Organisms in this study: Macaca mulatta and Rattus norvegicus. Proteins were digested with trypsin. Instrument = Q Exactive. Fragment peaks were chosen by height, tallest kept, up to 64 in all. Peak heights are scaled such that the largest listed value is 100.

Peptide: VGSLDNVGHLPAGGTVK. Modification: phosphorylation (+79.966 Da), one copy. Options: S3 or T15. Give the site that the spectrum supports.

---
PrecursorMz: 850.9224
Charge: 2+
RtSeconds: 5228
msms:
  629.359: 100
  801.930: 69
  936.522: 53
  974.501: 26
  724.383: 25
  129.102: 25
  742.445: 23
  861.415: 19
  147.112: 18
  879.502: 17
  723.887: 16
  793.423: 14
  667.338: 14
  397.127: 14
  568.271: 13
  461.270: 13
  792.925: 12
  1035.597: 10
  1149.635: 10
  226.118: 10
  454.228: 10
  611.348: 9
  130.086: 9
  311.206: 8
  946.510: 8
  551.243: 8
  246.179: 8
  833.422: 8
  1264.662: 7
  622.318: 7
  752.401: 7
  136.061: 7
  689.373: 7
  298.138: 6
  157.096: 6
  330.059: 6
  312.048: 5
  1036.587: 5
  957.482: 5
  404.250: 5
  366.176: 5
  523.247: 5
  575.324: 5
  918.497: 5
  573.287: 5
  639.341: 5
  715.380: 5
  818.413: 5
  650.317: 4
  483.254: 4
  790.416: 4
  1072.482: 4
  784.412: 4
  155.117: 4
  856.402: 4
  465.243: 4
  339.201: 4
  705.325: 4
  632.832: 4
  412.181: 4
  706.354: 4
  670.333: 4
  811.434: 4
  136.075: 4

When tested against y7 at 629.359, y8 at 742.445 and y10 at 936.522, the placement at S3 holds and the placement at T15 does not. Site assignment: S3 (VGS[Phospho]LDNVGHLPAGGTVK).

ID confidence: 99%
Peak assignments: [(629.36, "y7"), (801.93, "precursor-98^2"), (936.52, "y10"), (974.50, "b10-98"), (724.38, "y15-98^2 iso1"), (129.10, "a2"), (742.45, "y8"), (861.42, "b9-98"), (147.11, "y1"), (879.50, "y9"), (723.89, "y15-98^2"), (667.34, "b7-98"), (568.27, "b6-98"), (461.27, "y5"), (1035.60, "y11"), (1149.64, "y12"), (226.12, "b3-98"), (454.23, "b5-98"), (611.35, "y7-18"), (130.09, "y1-17"), (246.18, "y2"), (1264.66, "y13"), (752.40, "y16-98^2"), (689.37, "y14^2"), (157.10, "b2"), (404.25, "y4"), (575.32, "y12^2"), (483.25, "internal PAGGTV"), (1072.48, "b10"), (339.20, "b4-98"), (632.83, "y13^2")]